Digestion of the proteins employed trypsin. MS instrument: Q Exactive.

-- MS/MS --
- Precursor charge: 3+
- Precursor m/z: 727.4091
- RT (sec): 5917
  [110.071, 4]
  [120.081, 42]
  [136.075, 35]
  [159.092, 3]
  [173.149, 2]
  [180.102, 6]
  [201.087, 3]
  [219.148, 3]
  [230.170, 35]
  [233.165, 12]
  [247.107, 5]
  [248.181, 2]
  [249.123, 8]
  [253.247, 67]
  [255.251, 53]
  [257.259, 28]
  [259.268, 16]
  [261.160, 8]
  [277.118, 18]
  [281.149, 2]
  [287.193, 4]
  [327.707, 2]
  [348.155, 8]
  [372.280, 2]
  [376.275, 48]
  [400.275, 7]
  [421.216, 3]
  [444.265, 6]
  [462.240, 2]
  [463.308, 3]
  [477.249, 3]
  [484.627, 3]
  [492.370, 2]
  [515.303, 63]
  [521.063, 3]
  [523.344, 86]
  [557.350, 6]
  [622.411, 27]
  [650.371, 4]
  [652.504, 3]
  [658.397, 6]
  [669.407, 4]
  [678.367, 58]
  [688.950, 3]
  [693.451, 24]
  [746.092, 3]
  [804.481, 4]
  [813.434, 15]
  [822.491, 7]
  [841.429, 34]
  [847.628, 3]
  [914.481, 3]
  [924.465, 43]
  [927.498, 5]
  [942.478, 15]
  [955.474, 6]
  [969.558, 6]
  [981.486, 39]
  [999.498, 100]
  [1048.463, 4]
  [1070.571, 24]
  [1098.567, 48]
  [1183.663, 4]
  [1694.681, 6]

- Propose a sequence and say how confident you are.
  1. (+229.16)-GLDYYTGVIFEAVFK(+229.16) [99%]

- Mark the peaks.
  376.28 (y_1), 523.34 (y_2), 622.41 (y_3), 693.45 (y_4), 822.49 (y_5), 969.56 (y_6), 287.19 (b_1), 400.28 (b_2), 515.30 (b_3), 678.37 (b_4), 841.43 (b_5), 942.48 (b_6), 999.50 (b_7), 1098.57 (b_8), 804.48 (y_5-H2O), 924.47 (b_6-H2O), 981.49 (b_7-H2O), 372.28 (a_2), 650.37 (a_4), 813.43 (a_5), 914.48 (a_6), 1070.57 (a_8), 201.09 (int. EA), 233.17 (int. IF-CO), 249.12 (int. FE-CO), 261.16 (int. IF), 277.12 (int. FE), 348.16 (int. FEA), 120.08 (imm F), 136.08 (imm Y), 230.17 (intact tag)

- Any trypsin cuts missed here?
  None present.

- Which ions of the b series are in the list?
  b1, b2, b3, b4, b5, b6, b7 and b8.

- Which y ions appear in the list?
  y1, y2, y3, y4, y5 and y6.

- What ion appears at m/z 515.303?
  m/z 515.303 represents b_3, namely the first 3 residues (GLD), charge 1+.